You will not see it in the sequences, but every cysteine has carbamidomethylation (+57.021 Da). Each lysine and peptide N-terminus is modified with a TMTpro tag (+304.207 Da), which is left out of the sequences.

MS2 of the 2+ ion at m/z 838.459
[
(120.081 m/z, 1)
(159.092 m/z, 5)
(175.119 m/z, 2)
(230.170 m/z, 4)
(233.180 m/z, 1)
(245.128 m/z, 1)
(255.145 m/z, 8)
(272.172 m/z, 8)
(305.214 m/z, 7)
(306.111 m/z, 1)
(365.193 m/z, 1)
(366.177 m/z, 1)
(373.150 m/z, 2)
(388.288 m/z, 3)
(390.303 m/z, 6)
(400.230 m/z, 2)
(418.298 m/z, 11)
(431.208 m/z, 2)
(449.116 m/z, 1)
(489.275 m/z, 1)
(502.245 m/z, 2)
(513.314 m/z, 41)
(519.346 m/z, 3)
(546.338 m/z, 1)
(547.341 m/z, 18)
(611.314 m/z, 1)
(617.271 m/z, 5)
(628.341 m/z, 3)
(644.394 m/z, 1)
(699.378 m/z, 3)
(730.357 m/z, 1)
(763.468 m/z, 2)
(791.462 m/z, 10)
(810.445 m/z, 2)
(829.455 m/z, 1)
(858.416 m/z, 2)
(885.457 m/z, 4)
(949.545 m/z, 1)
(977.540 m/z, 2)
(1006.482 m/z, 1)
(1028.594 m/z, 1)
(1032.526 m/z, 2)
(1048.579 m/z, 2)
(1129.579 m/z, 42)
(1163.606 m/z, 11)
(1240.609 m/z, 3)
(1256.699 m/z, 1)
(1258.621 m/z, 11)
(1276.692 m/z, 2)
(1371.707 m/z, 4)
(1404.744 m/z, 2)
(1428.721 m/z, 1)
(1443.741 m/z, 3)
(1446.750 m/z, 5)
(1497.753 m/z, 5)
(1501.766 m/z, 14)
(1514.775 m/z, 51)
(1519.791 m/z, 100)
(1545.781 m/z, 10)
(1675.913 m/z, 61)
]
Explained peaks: 175.12 y1 | 272.17 y2 | 400.23 y3 | 513.31 y4 | 628.34 y5 | 699.38 y6 | 885.46 y7 | 1032.53 y8 | 1129.58 y9 | 1258.62 y10 | 418.30 b1 | 547.34 b2 | 644.39 b3 | 791.46 b4 | 977.54 b5 | 1048.58 b6 | 1163.61 b7 | 1276.69 b8 | 1404.74 b9 | 255.15 y2-NH3 | 611.31 y5-NH3 | 1240.61 y10-H2O | 390.30 a1 | 519.35 a2 | 763.47 a4 | 949.55 a5 | 829.46 prec-H2O++ | 1675.91 prec | 245.13 PF internal | 373.15 WAD internal | 431.21 PFW internal | 502.25 PFWA internal | 617.27 PFWAD internal | 730.36 PFWADL internal | 120.08 imm F | 159.09 imm W | 305.21 cleaved tag
Rank 1: LEPFWADLQPR
Probability correct: 0.99
Close rivals: nothing close
Molecular formula: C73[13C]7H119N17[15N]2O20 | Intensity explained: 57% | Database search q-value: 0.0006 | Residues whose order the peaks leave open: none

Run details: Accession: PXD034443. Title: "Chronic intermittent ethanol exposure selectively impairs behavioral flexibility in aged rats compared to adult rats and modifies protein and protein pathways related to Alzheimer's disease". This sample is of Rattus norvegicus origin. Proteins were cut into peptides with trypsin. Which instrument? Q Exactive HF.